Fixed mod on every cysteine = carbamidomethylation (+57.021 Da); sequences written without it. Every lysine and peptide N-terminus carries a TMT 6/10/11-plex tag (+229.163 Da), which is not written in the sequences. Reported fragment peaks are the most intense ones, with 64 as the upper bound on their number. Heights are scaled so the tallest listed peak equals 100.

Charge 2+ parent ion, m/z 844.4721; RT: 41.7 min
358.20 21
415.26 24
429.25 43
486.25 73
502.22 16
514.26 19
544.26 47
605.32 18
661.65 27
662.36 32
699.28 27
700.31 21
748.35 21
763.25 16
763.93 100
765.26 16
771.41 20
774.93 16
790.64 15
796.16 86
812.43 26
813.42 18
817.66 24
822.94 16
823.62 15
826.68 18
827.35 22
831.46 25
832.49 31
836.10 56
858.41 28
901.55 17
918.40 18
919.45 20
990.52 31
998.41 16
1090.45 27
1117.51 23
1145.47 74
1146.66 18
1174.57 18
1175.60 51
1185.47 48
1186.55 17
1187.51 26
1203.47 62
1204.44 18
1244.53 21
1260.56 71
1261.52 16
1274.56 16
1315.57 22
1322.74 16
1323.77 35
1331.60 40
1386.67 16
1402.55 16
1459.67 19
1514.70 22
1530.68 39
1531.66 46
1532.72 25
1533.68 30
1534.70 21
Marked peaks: 605.32 (y4); 831.46 (y6 +PE); 918.40 (y7 +S); 1117.51 (y9 +QA); 1174.57 (y10 +G); 415.26 (b2 +NA); 514.26 (b3 +V); 699.28 (b5 +GQ); 358.20 (y1-H2O); 429.25 (y2-H2O); 901.55 (y7-NH3); 486.25 (a3)
Putative IDs:
1) NAVGQASPEASAK [highly likely, 90%]
Modified residues: only the fixed ones
Elemental formula: C66[13C]8H124N18[15N]2O24
Theoretical neutral mass: 1686.9306 Da
Intensity explained: 17%
Bonds covered: 7 of 12
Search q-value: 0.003
Species: Mus musculus
Observed mass: 1686.930 Da

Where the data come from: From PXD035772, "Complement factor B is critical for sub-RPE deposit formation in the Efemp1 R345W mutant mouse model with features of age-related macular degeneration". The sample is from Mus musculus. Digested with trypsin. Tandem mass spectra were obtained on Orbitrap Fusion Lumos by means of CID fragmentation. Fragment masses are of low resolution, good to about 0.5 m/z.